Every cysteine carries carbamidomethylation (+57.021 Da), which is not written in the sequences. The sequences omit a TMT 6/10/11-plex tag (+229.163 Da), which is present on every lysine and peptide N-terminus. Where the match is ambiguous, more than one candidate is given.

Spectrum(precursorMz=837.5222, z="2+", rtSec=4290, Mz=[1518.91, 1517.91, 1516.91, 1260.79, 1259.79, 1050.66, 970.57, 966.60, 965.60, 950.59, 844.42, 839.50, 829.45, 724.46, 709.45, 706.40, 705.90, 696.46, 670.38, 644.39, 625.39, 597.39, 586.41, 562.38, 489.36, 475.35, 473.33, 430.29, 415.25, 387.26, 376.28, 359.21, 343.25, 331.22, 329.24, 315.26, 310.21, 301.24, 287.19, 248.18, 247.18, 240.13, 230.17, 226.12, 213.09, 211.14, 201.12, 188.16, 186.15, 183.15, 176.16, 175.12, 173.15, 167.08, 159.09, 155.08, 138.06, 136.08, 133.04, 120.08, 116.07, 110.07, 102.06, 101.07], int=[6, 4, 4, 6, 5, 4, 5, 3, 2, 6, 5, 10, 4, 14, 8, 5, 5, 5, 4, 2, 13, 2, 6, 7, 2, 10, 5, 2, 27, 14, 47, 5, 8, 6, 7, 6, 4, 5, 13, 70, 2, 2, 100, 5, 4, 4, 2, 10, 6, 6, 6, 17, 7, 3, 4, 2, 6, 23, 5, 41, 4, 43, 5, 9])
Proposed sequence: GQPLVIQFSVK, near certain
Calculated monoisotopic mass: 1673.0282 Da | Precursor error: +1.0 ppm | Source protein: Calreticulin (CALR, I3J0U7) | Location: 92-102 | Order not fixed by the main ion series: P3-L4, I6-Q7
Interpreted peaks: 376.28 y1, 475.35 y2, 562.38 y3, 709.45 y4, 950.59 y6, 1259.79 y9, 287.19 b1, 415.25 b2, 625.39 b4, 724.46 b5, 965.60 b7, 387.26 a2, 597.39 a4, 696.46 a5, 310.21 internal PLV, 101.07 Imm-Q, 120.08 Imm-F, 230.17 tag ion, 966.60 b7 iso1, 1260.79 y9 iso1

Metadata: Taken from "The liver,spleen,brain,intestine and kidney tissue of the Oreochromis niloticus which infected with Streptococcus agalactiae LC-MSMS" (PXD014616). The sample material stems from Oreochromis niloticus niloticus. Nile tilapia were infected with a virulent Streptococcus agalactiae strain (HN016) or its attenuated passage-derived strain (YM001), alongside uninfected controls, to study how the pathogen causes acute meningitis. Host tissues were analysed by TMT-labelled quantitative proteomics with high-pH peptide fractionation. Sample details: fraction: 10. Enzyme: trypsin. Fragment spectra were generated by HCD and measured on Q Exactive.